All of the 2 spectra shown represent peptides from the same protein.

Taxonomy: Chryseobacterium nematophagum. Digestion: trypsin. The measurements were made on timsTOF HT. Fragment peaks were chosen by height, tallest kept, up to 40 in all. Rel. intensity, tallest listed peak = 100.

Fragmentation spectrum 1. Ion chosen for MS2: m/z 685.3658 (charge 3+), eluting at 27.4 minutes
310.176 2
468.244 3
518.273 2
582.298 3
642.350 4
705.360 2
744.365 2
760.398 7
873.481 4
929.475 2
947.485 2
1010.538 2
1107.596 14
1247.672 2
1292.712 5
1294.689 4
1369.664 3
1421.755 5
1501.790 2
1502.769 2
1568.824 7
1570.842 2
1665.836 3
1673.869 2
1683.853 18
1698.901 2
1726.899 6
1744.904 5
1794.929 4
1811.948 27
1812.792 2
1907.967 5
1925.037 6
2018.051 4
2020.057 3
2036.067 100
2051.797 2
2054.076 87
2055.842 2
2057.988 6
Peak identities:
m/z 310.176: y2+
m/z 518.273: y4+
m/z 760.398: y6+
m/z 873.481: y7+
m/z 1010.538: y8+
m/z 1107.596: y9+
m/z 1292.712: y11+
m/z 1421.755: y12+
m/z 1568.824: y13+
m/z 1683.853: y14+
m/z 1811.948: y15+
m/z 1925.037: y16+
m/z 642.350: y16+++
m/z 947.485: b8+
m/z 1294.689: b11+
m/z 1673.869: b14+
m/z 1744.904: b15+
m/z 1907.967: b16+
m/z 1665.836: y14-H2O+
m/z 1794.929: y15-NH3+
m/z 468.244: b4-H2O+
m/z 929.475: b8-H2O+
m/z 582.298: b10-H2O++
m/z 1726.899: b15-H2O+
m/z 2054.076: prec+
Match: EIKDFEGKPHILEHAYK
Posterior probability: 99%

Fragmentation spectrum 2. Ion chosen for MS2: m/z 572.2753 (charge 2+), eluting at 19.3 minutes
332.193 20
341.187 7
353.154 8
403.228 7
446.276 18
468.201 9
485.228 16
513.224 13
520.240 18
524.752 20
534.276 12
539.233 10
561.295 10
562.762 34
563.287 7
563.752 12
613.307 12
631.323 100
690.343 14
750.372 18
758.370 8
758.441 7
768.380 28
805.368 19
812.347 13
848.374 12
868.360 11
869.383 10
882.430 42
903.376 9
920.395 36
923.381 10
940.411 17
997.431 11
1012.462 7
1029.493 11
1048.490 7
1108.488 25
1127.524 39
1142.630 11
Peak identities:
m/z 332.193: y4+
m/z 403.228: y5+
m/z 534.276: y6+
m/z 631.323: y7+
m/z 768.380: y8+
m/z 882.430: y9+
m/z 1029.493: y10+
m/z 513.224: b4+
m/z 812.347: b7+
m/z 869.383: b8+
m/z 940.411: b9+
m/z 997.431: b10+
m/z 1012.462: y10-NH3+
m/z 923.381: b9-NH3+
m/z 485.228: a4+
m/z 563.752: prec-NH3++
Match: NFNHPMAGAGK
Posterior probability: 99%

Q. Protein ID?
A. CoA transferase subunit A (D1631_12935, A0A3M7LAU4).

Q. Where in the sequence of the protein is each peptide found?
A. EIKDFEGKPHILEHAYK (133-149), NFNHPMAGAGK (174-184).

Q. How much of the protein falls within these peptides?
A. Coverage: 28 of 232 residues, 12%.